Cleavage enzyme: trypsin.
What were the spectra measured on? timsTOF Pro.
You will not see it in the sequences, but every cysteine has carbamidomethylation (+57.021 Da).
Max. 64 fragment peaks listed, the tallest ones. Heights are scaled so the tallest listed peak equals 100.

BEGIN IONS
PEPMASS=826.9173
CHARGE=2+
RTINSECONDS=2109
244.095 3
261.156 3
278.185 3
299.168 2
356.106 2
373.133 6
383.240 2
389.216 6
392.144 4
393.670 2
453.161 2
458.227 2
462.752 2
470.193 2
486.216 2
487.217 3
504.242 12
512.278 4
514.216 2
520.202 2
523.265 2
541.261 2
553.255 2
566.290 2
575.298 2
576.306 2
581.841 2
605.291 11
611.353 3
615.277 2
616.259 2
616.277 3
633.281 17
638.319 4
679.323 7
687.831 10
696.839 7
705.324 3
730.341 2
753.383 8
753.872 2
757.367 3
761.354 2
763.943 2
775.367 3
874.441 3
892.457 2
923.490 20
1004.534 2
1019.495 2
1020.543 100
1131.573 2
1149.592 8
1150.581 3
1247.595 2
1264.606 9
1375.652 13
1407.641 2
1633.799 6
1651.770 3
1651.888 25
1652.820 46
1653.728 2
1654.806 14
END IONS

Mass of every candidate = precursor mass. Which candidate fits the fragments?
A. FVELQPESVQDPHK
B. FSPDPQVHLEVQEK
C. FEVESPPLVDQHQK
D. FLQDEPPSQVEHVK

The answer is FLQDEPPSQVEHVK, option D. Matching b and y ions: 2 for A, 2 for B, 2 for C and 17 for D.

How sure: 0.99
Fragment assignments: 383.240 = y_3, 512.278 = y_4, 611.353 = y_5, 923.490 = y_8, 1020.543 = y_9, 1149.592 = y_10, 575.298 = y_10(2+), 1264.606 = y_11, 696.839 = y_12(2+), 753.383 = y_13(2+), 261.156 = b_2, 389.216 = b_3, 504.242 = b_4, 633.281 = b_5, 730.341 = b_6, 1407.641 = b_12, 753.872 = b_13(2+), 1131.573 = y_10-H2O, 566.290 = y_10-H2O(2+), 1247.595 = y_11-NH3, 1375.652 = y_12-NH3, 687.831 = y_12-H2O(2+), 487.217 = b_4-NH3, 615.277 = b_5-H2O, 616.259 = b_5-NH3, 605.291 = a_5, 1652.820 = precursor, 373.133 = int. QDE, 486.216 = int. LQDE, 541.261 = int. PSQVE